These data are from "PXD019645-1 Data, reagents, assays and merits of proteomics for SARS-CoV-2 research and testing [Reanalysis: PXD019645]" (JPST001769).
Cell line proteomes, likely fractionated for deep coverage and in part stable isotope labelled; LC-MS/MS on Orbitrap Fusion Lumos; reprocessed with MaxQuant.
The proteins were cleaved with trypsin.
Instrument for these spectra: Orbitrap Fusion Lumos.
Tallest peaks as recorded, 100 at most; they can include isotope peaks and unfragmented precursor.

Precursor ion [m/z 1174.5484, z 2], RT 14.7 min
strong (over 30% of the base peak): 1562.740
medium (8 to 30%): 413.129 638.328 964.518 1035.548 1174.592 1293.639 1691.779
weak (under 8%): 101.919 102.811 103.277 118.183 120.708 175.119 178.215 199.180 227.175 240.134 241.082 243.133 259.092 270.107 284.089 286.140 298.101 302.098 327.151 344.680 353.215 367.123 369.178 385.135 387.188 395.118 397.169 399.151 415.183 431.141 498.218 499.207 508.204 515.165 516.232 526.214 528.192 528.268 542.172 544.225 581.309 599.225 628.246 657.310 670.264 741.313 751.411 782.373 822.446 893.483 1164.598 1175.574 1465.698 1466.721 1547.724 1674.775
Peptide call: EEGDLLEPGDEEAAAALGGTFTR
Match probability: 0.99
Next best: -
Elemental formula: C99H154N26O40; Calculated mass: 2347.0816 Da; Mass error: +0.3 ppm; Matched intensity: 78%; Measured neutral mass: 2347.082 Da
Assignments: 175.119 -> y1 | 199.180 -> internal LL-CO | 227.175 -> internal LL | 241.082 -> b2-H2O | 243.133 -> internal LE | 259.092 -> b2 | 270.107 -> internal PGD | 284.089 -> internal EGD-H2O | 286.140 -> internal GDL | 298.101 -> b3-H2O | 302.098 -> internal EGD | 399.151 -> internal EPGD | 413.129 -> b4-H2O | 415.183 -> internal EGDL | 431.141 -> b4 | 516.232 -> a5 | 526.214 -> b5-H2O | 528.192 -> internal PGDEE | 544.225 -> b5 | 581.309 -> y5 | 638.328 -> y6 | 657.310 -> b6 | 751.411 -> y7 | 822.446 -> y8 | 893.483 -> y9 | 964.518 -> y10 | 1035.548 -> y11 | 1164.598 -> y12 | 1293.639 -> y13 | 1465.698 -> y15 | 1562.740 -> y16 | 1674.775 -> y17-NH3 | 1691.779 -> y17